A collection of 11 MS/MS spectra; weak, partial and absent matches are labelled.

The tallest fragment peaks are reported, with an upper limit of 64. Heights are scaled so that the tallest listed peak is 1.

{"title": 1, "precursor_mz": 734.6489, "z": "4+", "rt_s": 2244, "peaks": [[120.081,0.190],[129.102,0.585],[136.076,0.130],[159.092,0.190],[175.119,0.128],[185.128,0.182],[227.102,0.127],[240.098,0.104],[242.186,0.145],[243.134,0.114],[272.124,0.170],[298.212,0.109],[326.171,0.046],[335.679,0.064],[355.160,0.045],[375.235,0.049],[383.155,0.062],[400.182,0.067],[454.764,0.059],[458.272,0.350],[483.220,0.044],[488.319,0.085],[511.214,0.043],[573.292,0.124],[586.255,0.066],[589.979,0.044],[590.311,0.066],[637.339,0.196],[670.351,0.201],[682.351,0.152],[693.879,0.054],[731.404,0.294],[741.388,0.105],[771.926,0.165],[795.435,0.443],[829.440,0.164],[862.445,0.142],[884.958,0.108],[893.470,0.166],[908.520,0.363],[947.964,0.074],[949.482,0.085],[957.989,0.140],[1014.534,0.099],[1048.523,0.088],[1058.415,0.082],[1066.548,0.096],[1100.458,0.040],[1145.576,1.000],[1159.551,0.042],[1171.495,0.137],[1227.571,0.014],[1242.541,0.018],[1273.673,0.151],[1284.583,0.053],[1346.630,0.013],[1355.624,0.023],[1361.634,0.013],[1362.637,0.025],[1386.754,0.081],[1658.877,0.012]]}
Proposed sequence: not identified

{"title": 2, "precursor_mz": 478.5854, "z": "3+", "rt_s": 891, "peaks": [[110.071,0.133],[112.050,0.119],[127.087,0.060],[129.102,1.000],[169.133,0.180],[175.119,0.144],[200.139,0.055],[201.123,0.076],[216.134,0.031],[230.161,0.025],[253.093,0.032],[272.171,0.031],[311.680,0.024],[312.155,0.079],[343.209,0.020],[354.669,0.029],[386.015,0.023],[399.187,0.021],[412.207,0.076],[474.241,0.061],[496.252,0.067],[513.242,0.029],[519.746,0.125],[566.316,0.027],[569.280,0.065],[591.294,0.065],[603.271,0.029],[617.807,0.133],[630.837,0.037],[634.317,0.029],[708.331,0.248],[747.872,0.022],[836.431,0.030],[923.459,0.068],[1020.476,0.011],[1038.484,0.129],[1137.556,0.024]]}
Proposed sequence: AKPVN[+0.9840]SKPDSAYR
Est. probability: 0.99
Peaks accounted for:
  175.119 y1
  200.139 b2
  312.155 PVN[+0.9840] internal
  354.669 y6^2
  399.187 PVN[+0.9840]S internal
  412.207 y11^3
  496.252 y4
  519.746 y9^2
  569.280 y10^2
  617.807 y11^2
  708.331 y6
  836.431 y7
  923.459 y8
  1020.476 y9-H2O
  1038.484 y9
  1137.556 y10

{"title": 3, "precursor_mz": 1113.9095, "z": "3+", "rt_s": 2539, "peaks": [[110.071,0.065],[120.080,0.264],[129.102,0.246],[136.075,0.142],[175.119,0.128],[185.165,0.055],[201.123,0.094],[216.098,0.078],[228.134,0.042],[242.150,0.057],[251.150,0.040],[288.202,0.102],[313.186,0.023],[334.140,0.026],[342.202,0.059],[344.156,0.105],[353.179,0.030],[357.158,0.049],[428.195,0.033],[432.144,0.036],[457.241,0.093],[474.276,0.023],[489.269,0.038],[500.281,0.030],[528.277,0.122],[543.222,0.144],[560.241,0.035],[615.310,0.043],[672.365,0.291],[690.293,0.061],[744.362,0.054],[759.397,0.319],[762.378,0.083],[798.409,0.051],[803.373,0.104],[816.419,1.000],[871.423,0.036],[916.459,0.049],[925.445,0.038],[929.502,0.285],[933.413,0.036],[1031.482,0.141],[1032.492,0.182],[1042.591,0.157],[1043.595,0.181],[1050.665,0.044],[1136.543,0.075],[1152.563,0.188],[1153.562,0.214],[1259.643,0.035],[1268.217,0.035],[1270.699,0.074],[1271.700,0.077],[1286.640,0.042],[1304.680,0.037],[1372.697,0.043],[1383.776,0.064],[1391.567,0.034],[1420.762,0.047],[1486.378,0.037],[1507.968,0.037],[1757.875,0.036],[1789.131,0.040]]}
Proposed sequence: SQQLASFYNLPC[+57.0215]VADFIIDILLGSPSAEIR with an M+2 precursor
Est. probability: 0.95
Peaks accounted for:
  120.080 imm. F
  136.075 imm. Y
  175.119 y1
  216.098 b2
  228.134 NL internal
  242.150 QL internal
  288.202 y2
  313.186 QLA internal
  334.140 ADF internal
  342.202 IID internal
  344.156 b3
  357.158 PC[+57.0215]V internal
  428.195 PC[+57.0215]VA internal
  457.241 b4
  489.269 DFII internal
  500.281 a5
  528.277 b5
  543.222 PC[+57.0215]VAD internal
  615.310 b6
  672.365 y6
  690.293 PC[+57.0215]VADF internal
  744.362 b7-H2O
  759.397 y7
  762.378 b7
  798.409 y8-H2O
  816.419 y8
  925.445 b8
  929.502 y9
  1042.591 y10
  1043.595 y10 isotope
  1152.563 b10
  1153.562 b10 isotope
  1270.699 y12
  1271.700 y12 isotope
  1383.776 y13

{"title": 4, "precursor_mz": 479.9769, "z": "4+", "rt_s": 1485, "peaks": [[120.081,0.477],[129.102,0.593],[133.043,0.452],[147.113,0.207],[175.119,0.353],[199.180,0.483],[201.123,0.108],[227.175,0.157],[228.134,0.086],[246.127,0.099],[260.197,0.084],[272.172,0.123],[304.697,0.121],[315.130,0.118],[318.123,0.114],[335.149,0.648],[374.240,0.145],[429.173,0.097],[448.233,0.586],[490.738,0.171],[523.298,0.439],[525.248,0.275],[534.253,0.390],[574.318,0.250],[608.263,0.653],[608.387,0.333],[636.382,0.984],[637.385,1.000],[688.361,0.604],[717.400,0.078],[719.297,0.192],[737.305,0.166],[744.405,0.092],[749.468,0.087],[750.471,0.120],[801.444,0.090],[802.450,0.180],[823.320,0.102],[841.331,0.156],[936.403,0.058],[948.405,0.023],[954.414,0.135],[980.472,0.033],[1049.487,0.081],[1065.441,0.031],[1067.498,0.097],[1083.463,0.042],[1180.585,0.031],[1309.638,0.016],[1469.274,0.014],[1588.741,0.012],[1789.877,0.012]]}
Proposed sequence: LLKN[+0.9840]HDEESLEC[+57.0215]LC[+57.0215]R
Est. probability: 0.90
Peaks accounted for:
  133.043 imm. C(cam)
  175.119 y1
  199.180 a2
  227.175 b2
  318.123 y2-NH3
  335.149 y2
  448.233 y3
  490.738 b8^2
  525.248 b9-H2O^2
  534.253 b9^2
  608.263 y4
  719.297 y5-H2O
  737.305 y5
  980.472 b8
  1049.487 b9-H2O
  1067.498 b9
  1180.585 b10

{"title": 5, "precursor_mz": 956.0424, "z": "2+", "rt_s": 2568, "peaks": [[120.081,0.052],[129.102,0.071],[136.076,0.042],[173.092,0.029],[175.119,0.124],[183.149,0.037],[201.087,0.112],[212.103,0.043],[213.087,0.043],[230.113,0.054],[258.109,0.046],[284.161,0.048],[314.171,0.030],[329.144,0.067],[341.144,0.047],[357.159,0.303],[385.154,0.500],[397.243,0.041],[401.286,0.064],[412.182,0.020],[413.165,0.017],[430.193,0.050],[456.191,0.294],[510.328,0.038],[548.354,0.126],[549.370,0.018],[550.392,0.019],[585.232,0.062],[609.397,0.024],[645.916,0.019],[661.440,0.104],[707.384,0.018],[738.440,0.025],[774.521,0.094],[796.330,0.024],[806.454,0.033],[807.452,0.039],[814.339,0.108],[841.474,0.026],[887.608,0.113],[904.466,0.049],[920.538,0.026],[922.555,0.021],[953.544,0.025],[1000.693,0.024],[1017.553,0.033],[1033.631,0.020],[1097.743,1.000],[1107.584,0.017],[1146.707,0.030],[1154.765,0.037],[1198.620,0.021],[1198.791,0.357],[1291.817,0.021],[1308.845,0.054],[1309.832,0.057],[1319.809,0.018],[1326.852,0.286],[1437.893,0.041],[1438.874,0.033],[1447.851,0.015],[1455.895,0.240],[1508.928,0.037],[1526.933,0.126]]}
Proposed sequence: C[+39.9949]GAIAEQTPILLLFLLR
Est. probability: 0.70
Peaks accounted for:
  120.081 imm. F
  173.092 AE-CO internal
  175.119 y1
  201.087 AE internal
  212.103 QT-H2O internal
  230.113 QT internal
  258.109 EQ internal
  314.171 IAE internal
  329.144 AEQ internal
  357.159 a4
  385.154 b4
  401.286 y3
  430.193 AEQT internal
  456.191 b5
  548.354 y4
  549.370 y9^2
  550.392 PILLL internal
  585.232 b6
  661.440 y5
  774.521 y6
  796.330 b8-H2O
  814.339 b8
  887.608 y7
  1000.693 y8
  1097.743 y9
  1198.791 y10
  1308.845 y11-H2O
  1309.832 y11-NH3
  1326.852 y11
  1437.893 y12-H2O
  1438.874 y12-NH3
  1455.895 y12
  1508.928 y13-H2O
  1526.933 y13

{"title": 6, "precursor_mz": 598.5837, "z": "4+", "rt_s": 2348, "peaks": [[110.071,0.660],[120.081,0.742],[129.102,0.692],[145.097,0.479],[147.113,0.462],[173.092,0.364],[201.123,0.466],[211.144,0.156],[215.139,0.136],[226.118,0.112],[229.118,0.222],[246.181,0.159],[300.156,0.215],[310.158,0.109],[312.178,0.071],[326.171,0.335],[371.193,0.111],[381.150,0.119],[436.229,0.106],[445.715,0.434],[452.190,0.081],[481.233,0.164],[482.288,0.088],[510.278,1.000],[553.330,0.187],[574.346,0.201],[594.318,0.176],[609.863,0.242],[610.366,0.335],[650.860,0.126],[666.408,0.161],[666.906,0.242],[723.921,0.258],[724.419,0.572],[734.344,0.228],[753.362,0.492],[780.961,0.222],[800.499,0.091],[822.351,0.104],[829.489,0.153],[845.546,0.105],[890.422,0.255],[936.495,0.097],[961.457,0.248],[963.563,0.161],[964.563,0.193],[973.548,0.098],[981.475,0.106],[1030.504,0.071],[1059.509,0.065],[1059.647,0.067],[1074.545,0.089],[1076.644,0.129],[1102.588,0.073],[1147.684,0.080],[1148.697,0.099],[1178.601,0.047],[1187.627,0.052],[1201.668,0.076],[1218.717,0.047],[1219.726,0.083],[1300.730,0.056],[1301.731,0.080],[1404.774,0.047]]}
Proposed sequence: NNKFETPLDLAALYGRLEVVK with an M+1 precursor
Est. probability: 0.99
Peaks accounted for:
  120.081 imm. F
  129.102 y1-H2O
  147.113 y1
  246.181 y2
  300.156 DLA internal
  326.171 PLD internal
  371.193 DLAA internal
  482.288 y8^2
  574.346 y10^2
  609.863 y11^2
  610.366 y11^2 isotope
  666.408 y12^2
  666.906 y12^2 isotope
  723.921 y13^2
  724.419 y13^2 isotope
  734.344 b6
  800.499 y7
  963.563 y8
  964.563 y8 isotope
  1059.509 b9
  1076.644 y9
  1147.684 y10
  1148.697 y10 isotope
  1218.717 y11
  1219.726 y11 isotope

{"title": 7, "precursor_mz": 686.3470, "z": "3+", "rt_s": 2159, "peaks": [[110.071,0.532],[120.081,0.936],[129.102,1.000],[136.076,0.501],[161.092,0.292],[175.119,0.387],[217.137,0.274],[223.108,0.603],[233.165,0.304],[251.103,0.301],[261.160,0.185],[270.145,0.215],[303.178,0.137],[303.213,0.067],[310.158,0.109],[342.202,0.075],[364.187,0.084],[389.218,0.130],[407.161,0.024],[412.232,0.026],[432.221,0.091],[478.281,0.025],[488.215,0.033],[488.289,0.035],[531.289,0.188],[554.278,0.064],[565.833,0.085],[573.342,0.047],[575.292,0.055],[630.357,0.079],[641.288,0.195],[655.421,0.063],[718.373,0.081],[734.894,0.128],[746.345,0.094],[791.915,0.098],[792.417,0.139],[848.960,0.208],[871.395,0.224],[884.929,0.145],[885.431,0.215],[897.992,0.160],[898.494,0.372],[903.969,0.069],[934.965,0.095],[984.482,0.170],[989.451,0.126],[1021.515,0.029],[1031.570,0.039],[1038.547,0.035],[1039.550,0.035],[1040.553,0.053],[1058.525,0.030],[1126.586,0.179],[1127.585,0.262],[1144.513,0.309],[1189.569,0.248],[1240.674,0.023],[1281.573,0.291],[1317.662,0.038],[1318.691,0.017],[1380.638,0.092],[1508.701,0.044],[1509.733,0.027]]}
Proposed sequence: SYLLDFKSIDDEVVEQR with an M+1 precursor
Est. probability: 0.99
Peaks accounted for:
  120.081 imm. F
  136.076 imm. Y
  175.119 y1
  223.108 a2
  251.103 b2
  303.178 y2
  342.202 LLD internal
  364.187 b3
  432.221 y3
  531.289 y4
  630.357 y5
  989.451 y8
  1189.569 y10
  1317.662 y11

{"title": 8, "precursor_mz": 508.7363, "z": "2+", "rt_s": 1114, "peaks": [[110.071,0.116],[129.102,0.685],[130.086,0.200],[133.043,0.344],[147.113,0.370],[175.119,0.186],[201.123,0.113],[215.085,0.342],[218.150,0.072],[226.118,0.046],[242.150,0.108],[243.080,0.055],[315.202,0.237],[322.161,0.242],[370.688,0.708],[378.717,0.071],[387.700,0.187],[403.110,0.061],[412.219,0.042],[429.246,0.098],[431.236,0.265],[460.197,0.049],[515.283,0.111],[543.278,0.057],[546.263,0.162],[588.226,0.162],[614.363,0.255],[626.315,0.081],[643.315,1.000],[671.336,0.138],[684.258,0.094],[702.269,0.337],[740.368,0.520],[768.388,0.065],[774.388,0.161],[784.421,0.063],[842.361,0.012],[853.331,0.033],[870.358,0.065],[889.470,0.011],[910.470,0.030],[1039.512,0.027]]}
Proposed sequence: C[+39.9949]VC[+57.0215]GKNPAK
Est. probability: 0.75
Peaks accounted for:
  129.102 y1-H2O
  130.086 y1-NH3
  133.043 imm. C(cam)
  147.113 y1
  201.123 y2-NH3
  215.085 a2
  218.150 y2
  243.080 b2
  315.202 y3
  387.700 y7^2
  403.110 b3
  412.219 y4-NH3
  429.246 y4
  460.197 C[+57.0215]GKN internal
  588.226 b5
  614.363 y6
  684.258 b6-H2O
  702.269 b6
  774.388 y7
  842.361 a8
  853.331 b8-NH3
  870.358 b8

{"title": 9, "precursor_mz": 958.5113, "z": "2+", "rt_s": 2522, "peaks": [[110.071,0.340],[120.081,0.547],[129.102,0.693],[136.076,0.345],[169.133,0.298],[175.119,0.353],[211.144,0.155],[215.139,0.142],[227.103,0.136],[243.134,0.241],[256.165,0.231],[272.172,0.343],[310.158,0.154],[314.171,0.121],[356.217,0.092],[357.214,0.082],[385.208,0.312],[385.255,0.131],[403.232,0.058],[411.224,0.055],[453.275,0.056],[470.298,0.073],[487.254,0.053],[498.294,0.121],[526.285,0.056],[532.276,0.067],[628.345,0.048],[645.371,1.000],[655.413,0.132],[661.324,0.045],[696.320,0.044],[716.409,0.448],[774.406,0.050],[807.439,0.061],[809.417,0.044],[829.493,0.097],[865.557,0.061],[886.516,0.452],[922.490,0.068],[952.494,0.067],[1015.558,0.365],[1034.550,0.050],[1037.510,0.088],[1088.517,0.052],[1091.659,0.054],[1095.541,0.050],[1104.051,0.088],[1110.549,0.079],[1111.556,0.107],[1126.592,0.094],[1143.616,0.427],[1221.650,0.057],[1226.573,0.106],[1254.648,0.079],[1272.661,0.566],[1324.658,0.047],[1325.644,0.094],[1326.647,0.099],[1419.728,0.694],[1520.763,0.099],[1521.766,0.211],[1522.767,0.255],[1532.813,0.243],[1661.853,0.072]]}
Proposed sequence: KQQQEEKELLEQEVR with an M+2 precursor
Est. probability: 0.85
Peaks accounted for:
  175.119 y1
  356.217 ELL internal
  403.232 y3
  886.516 y7
  1015.558 y8
  1126.592 y9-NH3
  1143.616 y9
  1254.648 b10
  1272.661 y10

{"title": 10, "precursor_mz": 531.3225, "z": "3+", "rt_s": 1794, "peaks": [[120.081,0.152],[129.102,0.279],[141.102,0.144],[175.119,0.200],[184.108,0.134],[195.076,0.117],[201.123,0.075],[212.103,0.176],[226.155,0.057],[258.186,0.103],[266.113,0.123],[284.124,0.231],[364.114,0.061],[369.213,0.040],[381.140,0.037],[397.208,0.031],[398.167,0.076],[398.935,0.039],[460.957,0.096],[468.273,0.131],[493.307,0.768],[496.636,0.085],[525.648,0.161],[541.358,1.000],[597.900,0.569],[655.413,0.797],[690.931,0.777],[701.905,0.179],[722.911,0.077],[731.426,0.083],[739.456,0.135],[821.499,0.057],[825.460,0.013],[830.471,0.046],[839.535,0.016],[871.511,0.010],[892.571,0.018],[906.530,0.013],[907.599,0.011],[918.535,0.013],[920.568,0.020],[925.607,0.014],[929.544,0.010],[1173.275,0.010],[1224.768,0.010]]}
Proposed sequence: NPADLPKLVEGLK[+42.0470]R
Est. probability: 0.85
Peaks accounted for:
  175.119 y1
  184.108 a2
  195.076 b2-NH3
  212.103 b2
  226.155 PK internal
  258.186 y4^2
  266.113 b3-NH3
  284.124 PAD internal
  381.140 b4-NH3
  397.208 PADL internal
  398.167 b4
  460.957 y12^3
  493.307 y13^3
  525.648 parent-NH3^3
  541.358 y9^2
  597.900 y10^2
  655.413 y11^2
  690.931 y12^2
  739.456 y13^2
  839.535 y7-NH3

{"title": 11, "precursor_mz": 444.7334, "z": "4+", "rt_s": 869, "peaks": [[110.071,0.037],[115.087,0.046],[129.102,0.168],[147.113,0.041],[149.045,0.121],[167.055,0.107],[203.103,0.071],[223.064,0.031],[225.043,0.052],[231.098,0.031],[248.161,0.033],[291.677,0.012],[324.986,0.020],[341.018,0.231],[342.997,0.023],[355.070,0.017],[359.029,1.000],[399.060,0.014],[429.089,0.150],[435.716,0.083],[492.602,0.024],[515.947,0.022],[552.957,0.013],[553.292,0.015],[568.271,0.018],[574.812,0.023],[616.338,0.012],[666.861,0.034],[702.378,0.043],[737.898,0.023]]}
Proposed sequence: TEAAATTRKPESN[+0.9840]AVTK
Est. probability: 0.75
Peaks accounted for:
  129.102 y1-H2O
  147.113 y1
  203.103 a2
  231.098 b2
  248.161 y2
  515.947 y15^3
  616.338 y11^2
  666.861 y12^2
  702.378 y13^2
  737.898 y14^2

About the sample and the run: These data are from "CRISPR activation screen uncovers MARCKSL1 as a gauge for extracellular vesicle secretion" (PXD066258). Sample organism: Homo sapiens. The study asks how cells balance plasma membrane budding and late endosome fusion in extracellular vesicle release, following up a CRISPRa screen that identified MARCKSL1 as a regulator of CD63 surface display. These runs are gel bands from TurboID proximity biotinylation pull-downs used to find MARCKSL1 interaction partners in human cells. Enzyme used for proteolysis: trypsin. Fragmentation method: HCD.